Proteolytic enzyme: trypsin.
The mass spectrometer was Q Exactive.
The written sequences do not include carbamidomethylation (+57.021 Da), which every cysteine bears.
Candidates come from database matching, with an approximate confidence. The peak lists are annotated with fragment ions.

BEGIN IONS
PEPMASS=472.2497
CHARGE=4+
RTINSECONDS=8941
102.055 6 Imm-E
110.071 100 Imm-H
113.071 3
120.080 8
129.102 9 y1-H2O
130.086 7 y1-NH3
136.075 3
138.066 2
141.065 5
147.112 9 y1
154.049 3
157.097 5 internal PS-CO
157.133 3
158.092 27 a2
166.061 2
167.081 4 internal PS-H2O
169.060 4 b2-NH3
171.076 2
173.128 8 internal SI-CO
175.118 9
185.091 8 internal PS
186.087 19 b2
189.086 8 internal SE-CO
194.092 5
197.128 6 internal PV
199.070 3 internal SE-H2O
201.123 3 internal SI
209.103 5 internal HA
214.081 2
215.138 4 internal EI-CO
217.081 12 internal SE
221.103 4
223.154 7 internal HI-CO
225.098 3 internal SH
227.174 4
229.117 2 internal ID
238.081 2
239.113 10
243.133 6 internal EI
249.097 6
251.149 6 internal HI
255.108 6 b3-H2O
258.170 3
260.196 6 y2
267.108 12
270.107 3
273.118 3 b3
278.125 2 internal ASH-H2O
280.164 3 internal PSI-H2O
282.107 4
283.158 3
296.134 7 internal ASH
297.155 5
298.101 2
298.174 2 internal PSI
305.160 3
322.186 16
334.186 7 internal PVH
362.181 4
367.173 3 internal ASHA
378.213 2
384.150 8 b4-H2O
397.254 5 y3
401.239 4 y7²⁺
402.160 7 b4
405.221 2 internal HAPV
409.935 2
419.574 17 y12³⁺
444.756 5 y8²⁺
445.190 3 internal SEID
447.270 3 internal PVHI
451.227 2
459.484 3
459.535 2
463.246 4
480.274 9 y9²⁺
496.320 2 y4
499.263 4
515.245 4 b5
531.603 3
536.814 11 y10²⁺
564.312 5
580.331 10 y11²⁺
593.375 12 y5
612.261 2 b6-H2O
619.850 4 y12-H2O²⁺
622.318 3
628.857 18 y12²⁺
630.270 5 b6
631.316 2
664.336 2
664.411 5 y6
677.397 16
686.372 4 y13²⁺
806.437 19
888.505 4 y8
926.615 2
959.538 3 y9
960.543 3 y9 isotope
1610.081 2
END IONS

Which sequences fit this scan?
NASEIDPSIASHAPVHIK
Chance of being right: 0.99

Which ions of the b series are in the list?
b2, b3, b4, b5 and b6.

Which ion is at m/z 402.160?
mz=402.160; ion=b4; description=the first 4 residues (NASE), charge 1+